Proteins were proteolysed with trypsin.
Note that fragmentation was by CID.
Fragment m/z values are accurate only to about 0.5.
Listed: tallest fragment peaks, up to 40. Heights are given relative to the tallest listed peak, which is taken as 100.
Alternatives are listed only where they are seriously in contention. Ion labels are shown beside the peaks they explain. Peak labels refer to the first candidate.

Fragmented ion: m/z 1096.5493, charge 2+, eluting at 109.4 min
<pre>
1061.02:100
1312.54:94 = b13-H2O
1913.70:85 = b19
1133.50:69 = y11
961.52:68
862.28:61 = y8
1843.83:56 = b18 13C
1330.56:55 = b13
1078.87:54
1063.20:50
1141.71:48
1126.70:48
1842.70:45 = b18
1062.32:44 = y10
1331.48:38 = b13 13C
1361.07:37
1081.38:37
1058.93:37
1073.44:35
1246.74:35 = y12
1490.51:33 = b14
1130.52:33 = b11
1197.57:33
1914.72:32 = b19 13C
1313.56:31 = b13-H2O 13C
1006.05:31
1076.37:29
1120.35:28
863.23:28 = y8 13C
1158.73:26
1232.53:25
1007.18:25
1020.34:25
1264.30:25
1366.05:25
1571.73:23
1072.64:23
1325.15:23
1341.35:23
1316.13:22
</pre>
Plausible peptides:
* FGEGLLEAELASLC(+57.02)PAAIAPY - 0.90
Intensity explained: 45%
Cleavages seen: 7 of 20
Precursor neutral mass: 2191.084 Da
Cleavage: one end was not made by the enzyme
Residues the ladder does not order: F1-E9, S12-L13, P15-I18, P20-Y21